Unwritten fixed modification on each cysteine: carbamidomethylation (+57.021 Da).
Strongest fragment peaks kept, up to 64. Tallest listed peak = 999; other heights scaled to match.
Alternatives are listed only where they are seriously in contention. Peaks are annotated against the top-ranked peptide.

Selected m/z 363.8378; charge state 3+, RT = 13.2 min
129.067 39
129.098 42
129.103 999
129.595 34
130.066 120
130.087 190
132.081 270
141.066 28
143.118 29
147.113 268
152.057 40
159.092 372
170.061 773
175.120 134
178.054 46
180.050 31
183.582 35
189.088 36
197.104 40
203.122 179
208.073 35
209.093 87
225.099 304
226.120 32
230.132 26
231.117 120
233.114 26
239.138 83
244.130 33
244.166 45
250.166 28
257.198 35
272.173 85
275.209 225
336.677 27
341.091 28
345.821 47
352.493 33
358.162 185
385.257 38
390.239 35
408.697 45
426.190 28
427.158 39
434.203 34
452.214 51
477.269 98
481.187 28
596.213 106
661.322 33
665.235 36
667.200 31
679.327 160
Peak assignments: y1 +K 147.11; y2 +K 275.21; y3 +D 390.24; y4 +S 477.27; y4++ 239.14; y6 +SD 679.33; y7++ +H 408.70; y8++ +S 452.21; y1-H2O 129.10; y1-NH3 130.09; y2-H2O 257.20; y2-NH3++ 129.60; y4-H2O++ 230.13; y6-H2O 661.32; parent-NH3+++ 358.16; SHSD internal 427.16; W immonium 159.09
Putative peptide: WSHSDSDKK [0.99]
Chemical formula: C46H68N14O17
Mass error: +2.6 ppm
Share of listed intensity explained: 48%
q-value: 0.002
Protein: Corepressor interacting with RBPJ 1 (CIR1, Q86X95)
Order not shown by the fragments: S4-D5

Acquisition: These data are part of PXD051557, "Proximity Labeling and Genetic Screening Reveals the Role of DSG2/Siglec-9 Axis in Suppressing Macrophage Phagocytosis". Sample: Homo sapiens. Sample details: strain: A375 melanoma cell line; material: cells; extract: streptavidin enrichment of biotinylated proteins. Cleaved with trypsin. Acquisition details: instrument Q Exactive, fragmentation HCD.